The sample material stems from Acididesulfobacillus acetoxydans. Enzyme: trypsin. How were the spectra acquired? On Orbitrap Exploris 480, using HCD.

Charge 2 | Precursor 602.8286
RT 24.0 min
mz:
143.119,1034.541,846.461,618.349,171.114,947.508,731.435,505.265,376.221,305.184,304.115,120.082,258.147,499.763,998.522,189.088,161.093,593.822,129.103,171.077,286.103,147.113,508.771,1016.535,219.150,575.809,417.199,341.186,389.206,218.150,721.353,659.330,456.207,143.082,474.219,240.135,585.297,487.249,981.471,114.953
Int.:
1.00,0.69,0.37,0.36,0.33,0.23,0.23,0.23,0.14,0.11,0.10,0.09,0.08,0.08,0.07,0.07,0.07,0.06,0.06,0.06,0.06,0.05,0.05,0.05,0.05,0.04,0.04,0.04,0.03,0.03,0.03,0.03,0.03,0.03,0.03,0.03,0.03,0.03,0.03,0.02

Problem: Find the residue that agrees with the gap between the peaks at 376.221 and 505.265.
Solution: Gap of 129.044 observed, consistent with residue mass 129.043 for glutamate (E).

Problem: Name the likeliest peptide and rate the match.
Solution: GISTDILEASAK
ID confidence: confident, 99%
Other possibilities: nothing close

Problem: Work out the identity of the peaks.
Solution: y1-H2O (129.103); a2 (143.119); y1 (147.113); internal ST-CO (161.093); internal ST-H2O (171.077); b2 (171.114); internal ST (189.088); y2 (218.150); b3-H2O (240.135); b3 (258.147); internal STD-H2O (286.103); internal STD (304.115); y3 (305.184); b4-H2O (341.186); y4 (376.221); internal ISTD (417.199); b5-H2O (456.207); b5 (474.219); y5-H2O (487.249); y5 (505.265); y10-H2O++ (508.771); p-H2O++ (593.822); y6 (618.349); y7 (731.435); y8 (846.461); y9 (947.508); y10-H2O (1016.535); y10 (1034.541)

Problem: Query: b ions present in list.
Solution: b2, b3 and b5.